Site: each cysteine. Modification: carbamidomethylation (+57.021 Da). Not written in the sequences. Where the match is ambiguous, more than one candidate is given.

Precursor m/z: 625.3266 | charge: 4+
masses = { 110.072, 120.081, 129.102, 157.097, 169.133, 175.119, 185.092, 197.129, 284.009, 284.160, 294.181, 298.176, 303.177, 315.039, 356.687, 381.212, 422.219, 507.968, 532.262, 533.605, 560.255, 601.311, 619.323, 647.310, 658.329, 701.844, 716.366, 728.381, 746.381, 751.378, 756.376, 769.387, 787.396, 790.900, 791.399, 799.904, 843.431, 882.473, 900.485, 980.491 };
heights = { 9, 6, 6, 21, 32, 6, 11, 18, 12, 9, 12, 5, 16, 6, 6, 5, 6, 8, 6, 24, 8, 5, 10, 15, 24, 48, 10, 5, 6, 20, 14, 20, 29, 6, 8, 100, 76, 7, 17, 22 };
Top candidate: SPPVTFTGIPVSPTHHPVGTGEQR (confidence 99%)
Chemical formula: C111H172N32O34
Precursor error: +2.4 ppm
Order taken from the database: S1-P2, P3-V4, T5-G8, P13-H15, G19-E22
Peaks accounted for:
ion	m/z
imm(H)	110.072
imm(F)	120.081
a2	157.097
internal PV-CO	169.133
y1	175.119
b2	185.092
internal PV	197.129
internal PVS	284.160
internal PPV	294.181
internal PVT	298.176
y2	303.177
b4	381.212
y8++	422.219
y15+++	533.605
internal PVSPTH	619.323
y6	647.310
y12++	658.329
y13++	701.844
y7	746.381
y14++	751.378
b8-H2O	769.387
b8	787.396
y15-H2O++	790.900
y15-NH3++	791.399
y15++	799.904
y8	843.431
b9-H2O	882.473
b9	900.485
y9	980.491

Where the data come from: Source organism: Homo sapiens. Fragmentation = HCD.